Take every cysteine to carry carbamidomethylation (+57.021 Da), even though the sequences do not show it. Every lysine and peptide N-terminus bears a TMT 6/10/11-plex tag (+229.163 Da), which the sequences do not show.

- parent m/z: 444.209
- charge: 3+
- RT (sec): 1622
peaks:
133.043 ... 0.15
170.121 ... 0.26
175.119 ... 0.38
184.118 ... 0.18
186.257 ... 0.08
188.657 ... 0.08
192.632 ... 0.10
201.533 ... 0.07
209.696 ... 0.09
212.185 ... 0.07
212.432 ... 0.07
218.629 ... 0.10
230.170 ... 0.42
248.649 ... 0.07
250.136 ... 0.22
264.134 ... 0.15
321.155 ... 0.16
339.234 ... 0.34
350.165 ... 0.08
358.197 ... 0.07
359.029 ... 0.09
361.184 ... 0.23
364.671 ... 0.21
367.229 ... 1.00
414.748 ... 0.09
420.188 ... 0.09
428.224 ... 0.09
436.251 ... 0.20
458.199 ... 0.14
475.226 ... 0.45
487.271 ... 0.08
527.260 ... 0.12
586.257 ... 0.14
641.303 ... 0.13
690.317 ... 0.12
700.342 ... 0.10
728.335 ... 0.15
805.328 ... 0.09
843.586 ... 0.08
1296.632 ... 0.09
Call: HCNSQNGER
P(correct): 99%
Next best: none in contention
PTMs: only the fixed ones
Formula: C48[13C]4H84N19[15N]O19S
Calculated monoisotopic mass: 1329.6047 Da
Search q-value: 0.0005
Neutral mass: 1329.605 Da
Order not shown by the fragments: G7-E8
Matched peaks:
133.043 → imm(C(cam))
175.119 → y1
184.118 → b1(2+)
230.170 → tag ion
264.134 → b2(2+)
321.155 → b3(2+)
339.234 → a1
361.184 → y3
364.671 → b4(2+)
367.229 → b1
420.188 → b5-NH3(2+)
458.199 → y4-NH3
475.226 → y4
527.260 → b2
586.257 → y5-NH3
641.303 → b3
690.317 → y6
700.342 → a4
728.335 → b4

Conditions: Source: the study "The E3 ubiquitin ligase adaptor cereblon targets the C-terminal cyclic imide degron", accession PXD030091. Species listed for the study: Homo sapiens and Bos taurus. Proteolytic enzyme: trypsin. Recorded with HCD fragmentation (instrument: Orbitrap Fusion Lumos).